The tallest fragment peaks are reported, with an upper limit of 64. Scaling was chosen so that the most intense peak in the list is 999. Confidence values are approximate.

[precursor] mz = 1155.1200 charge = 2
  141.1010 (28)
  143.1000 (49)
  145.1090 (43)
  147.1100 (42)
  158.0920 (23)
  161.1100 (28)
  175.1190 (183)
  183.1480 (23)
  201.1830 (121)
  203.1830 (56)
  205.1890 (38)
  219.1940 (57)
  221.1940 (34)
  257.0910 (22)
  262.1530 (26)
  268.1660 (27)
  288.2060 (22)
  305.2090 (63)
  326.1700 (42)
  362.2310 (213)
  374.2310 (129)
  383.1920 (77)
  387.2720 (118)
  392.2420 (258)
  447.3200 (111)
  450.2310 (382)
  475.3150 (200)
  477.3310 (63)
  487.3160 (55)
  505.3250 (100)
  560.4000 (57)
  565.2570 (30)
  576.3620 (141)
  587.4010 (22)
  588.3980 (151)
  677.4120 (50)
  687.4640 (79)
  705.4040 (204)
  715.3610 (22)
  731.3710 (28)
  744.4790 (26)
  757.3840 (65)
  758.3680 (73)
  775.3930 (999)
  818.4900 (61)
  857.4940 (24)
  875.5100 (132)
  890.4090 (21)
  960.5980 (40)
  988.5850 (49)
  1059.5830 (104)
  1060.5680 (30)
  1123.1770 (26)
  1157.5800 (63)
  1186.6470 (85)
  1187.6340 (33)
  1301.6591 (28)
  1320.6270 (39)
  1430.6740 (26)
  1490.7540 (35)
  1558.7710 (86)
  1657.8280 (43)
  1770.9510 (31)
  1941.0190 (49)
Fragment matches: 158.09 = y1-NH3; 175.12 = y1; 288.21 = y2; 305.21 = whole tag; 362.23 = b1; 387.27 = y3; 447.32 = a2; 475.32 = b2; 560.40 = a3; 588.40 = b3; 687.46 = b4; 744.48 = b5; 1059.58 = b8; 1301.66 = y12-CH4SO; 1657.83 = y16-CH4SO
Rank 1: [iTRAQ8plex]-GLLVGAEDTM[Oxidation]NVSLSDVLR (95%)
Matched intensity: 25%
Likely interfering peptide: [iTRAQ8plex]-SIAELGIYPAVDPLDSTSR/2 at m/z 1154.62, with 450.23 = y4; 505.33 = b2; 565.26 = y5; 576.36 = b3; 705.40 = b4; 775.39 = y7; 818.49 = b5; 875.51 = b6; 890.41 = y8; 988.59 = b7; 1320.63 = y12

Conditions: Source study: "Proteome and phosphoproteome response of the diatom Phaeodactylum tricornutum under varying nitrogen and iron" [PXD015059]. The sample was sourced from Phaeodactylum tricornutum. Sample details: material: cells. Digestion enzyme: trypsin. Acquired on LTQ Orbitrap Velos.